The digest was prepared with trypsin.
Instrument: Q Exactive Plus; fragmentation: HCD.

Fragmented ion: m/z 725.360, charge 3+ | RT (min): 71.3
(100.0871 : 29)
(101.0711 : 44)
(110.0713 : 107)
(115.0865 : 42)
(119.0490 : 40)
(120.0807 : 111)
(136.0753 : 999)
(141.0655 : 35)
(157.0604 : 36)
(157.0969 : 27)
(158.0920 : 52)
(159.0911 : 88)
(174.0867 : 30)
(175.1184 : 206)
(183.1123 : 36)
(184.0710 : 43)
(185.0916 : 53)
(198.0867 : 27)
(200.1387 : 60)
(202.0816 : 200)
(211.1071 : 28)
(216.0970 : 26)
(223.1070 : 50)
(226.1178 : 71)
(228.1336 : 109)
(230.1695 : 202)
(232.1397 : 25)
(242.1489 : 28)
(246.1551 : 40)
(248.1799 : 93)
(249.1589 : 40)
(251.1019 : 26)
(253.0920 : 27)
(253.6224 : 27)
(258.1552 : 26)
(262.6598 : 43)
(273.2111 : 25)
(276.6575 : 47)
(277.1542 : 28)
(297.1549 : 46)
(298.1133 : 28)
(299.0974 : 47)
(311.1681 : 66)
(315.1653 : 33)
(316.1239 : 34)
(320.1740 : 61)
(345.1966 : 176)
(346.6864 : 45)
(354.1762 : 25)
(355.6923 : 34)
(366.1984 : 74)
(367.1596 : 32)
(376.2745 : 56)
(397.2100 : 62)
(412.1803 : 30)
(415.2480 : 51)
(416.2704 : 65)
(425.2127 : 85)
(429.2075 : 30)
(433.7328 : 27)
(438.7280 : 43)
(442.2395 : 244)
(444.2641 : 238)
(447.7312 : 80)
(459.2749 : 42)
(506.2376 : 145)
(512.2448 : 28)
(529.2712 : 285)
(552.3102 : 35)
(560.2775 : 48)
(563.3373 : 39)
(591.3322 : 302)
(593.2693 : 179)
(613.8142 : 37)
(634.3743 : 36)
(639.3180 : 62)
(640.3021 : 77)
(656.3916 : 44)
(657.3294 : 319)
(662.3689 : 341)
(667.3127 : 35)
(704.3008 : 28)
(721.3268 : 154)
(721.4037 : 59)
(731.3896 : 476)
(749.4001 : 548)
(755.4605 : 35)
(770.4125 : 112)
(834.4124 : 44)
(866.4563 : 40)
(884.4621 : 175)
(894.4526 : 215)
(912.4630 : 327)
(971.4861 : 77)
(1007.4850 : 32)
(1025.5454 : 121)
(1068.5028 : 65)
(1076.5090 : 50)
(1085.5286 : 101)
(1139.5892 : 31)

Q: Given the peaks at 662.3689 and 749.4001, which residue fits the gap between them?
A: Between the peaks lies a gap of 87.0312, matching serine (S), for which the residue mass is 87.0320.

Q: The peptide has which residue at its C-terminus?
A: Arginine, R.

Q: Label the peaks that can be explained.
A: 175.1184 y(1) | 506.2376 y(4) | 253.6224 y(4)(2+) | 593.2693 y(5) | 721.3268 y(6) | 834.4124 y(7) | 345.1966 b(1) | 444.2641 b(2) | 591.3322 b(3) | 662.3689 b(4) | 749.4001 b(5) | 912.4630 b(6) | 1025.5454 b(7) | 1139.5892 b(8) | 158.0920 y(1)-17 | 258.1552 y(2)-64 | 442.2395 y(4)-64 | 529.2712 y(5)-64 | 657.3294 y(6)-64 | 704.3008 y(6)-17 | 770.4125 y(7)-64 | 971.4861 y(9)-64 | 1085.5286 y(10)-64 | 731.3896 b(5)-18 | 894.4526 b(6)-18 | 416.2704 a(2) | 563.3373 a(3) | 634.3743 a(4) | 721.4037 a(5) | 157.0969 internal SP-28 | 174.0867 internal NS-28 | 184.0710 internal NS-18 | 185.0916 internal SP | 198.0867 internal QS-18 | 200.1387 internal LN-28 | 202.0816 internal NS | 216.0970 internal QS | 223.1070 internal SY-28 | 228.1336 internal LN | 242.1489 internal IQ | 249.1589 internal YL-28 | 251.1019 internal SY | 277.1542 internal YL | 297.1549 internal LNS-18 | 298.1133 internal NSN-18 | 315.1653 internal LNS | 316.1239 internal NSN | 429.2075 internal LNSN | 101.0711 immonium Q | 120.0807 immonium F | 136.0753 immonium Y | 230.1695 intact tag

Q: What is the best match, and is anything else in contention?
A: (+229.16)-DVFASYLNSNIQSPSM(+15.99)R - 0.99

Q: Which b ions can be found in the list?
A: b1, b2, b3, b4, b5, b6, b7 and b8.

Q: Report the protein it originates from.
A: Zinc finger CCHC domain-containing protein 8 (Zcchc8, Q9CYA6), residues 399 to 415.

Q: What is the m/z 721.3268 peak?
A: m/z 721.3268: y(6), the last 6 residues (QSPSMR), charge 1+.